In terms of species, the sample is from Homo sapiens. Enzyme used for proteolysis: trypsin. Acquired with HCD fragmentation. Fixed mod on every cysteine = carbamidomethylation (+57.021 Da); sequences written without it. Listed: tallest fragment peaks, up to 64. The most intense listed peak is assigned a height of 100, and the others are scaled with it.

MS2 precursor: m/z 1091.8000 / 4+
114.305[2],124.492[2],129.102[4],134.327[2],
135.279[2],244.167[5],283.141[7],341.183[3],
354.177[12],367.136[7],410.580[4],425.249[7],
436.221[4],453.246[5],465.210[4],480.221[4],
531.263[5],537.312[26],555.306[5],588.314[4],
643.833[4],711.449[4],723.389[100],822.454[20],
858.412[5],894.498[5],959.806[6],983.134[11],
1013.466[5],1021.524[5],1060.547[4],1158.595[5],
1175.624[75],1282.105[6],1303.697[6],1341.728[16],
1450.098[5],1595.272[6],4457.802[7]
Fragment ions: y5 = 555.31; y7 = 723.39; y8 = 822.45; y10(3+) = 341.18; y12 = 1175.62; y12(2+) = 588.31; y13 = 1303.70; b25(3+) = 983.13; y11-H2O = 1060.55; y12-NH3 = 1158.60; y13-NH3(2+) = 643.83; internal QPG = 283.14; internal PGQA = 354.18; internal PGQAV = 453.25; internal PTHE = 465.21
ID: KETKAEEELDAEVLEVFHPTHEWQALQPGQAVPAGSHVR via the M+1 peak
Confidence: 0.55
Not ruled out: none found
Observed mass: 4363.171 Da (M+1 peak)